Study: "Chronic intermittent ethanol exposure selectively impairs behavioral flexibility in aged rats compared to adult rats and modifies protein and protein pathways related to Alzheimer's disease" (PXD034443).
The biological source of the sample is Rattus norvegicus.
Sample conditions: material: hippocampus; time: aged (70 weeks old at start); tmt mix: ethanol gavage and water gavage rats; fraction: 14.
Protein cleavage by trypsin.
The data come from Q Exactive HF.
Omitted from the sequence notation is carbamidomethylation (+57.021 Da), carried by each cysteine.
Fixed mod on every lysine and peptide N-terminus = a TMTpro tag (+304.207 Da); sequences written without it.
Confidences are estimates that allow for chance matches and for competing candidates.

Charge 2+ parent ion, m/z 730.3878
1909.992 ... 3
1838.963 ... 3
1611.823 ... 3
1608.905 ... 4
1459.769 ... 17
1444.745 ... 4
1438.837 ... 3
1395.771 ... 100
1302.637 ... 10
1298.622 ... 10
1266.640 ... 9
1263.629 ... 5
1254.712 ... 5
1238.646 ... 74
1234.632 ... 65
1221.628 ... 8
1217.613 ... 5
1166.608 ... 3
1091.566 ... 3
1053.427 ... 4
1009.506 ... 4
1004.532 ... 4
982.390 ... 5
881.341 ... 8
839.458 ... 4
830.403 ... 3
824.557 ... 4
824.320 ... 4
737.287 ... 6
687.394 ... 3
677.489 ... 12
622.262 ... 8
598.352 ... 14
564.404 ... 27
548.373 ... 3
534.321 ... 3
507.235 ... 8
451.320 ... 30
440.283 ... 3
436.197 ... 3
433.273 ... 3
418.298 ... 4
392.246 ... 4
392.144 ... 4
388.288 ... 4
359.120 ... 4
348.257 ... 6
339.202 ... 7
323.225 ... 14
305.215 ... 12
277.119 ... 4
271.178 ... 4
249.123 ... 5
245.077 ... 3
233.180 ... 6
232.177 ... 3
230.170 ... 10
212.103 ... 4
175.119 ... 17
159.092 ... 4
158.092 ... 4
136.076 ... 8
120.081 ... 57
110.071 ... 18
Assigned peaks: 175.119 = y1, 687.394 = y6, 392.246 = b1, 830.403 = b5, 158.092 = y1-NH3, 271.178 = y2-NH3, 1004.532 = y9-CH4SO, 1009.506 = b7-CH4SO, 598.352 = a3, 1459.769 = p, 120.081 = imm. F, 159.092 = imm. W, 305.215 = intact tag
Top hit: SSFM(ox)GWGVLR
ID confidence: highly likely
Runners-up: -
Mods: oxidation on M4; Molecular formula: C60[13C]7H103N15[15N]2O17S; Theoretical neutral mass: 1458.7614 Da; Precursor mass error: -0.2 ppm; Bonds covered: 4 of 9; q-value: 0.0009; Protein: [F-actin]-monooxygenase MICAL1 (Mical1, D3ZBP4); Position in protein: 831-840; Protein's organism: Rattus norvegicus; Observed mass: 1458.761 Da; Order not shown by the fragments: S2-M4, W6-L9